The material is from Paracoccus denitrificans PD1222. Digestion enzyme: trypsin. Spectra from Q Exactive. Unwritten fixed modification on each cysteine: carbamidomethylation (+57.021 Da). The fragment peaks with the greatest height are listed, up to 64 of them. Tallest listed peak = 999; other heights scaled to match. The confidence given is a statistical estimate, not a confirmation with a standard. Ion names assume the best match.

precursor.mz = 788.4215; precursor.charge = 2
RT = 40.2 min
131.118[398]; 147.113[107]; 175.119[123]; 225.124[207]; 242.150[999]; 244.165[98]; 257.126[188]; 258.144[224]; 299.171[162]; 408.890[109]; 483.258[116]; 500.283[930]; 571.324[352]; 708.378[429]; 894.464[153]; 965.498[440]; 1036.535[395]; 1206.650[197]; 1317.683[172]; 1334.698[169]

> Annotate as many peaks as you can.
147.113 -> y1 +K, 500.283 -> y4 +PQQ, 571.324 -> y5 +A, 708.378 -> y6 +H, 894.464 -> y7 +W, 965.498 -> y8 +A, 483.258 -> y8^2, 1036.535 -> y9 +A, 1206.650 -> y11 +GL, 1334.698 -> y12 +Q, 242.150 -> b2 +LQ, 258.144 -> y2-NH3, 1317.683 -> y12-NH3, 225.124 -> b2-NH3, 257.126 -> internal QQ, 299.171 -> internal QGL

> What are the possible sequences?
* LQQGLAAWHAPQQK - 99%

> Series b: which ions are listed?
b2.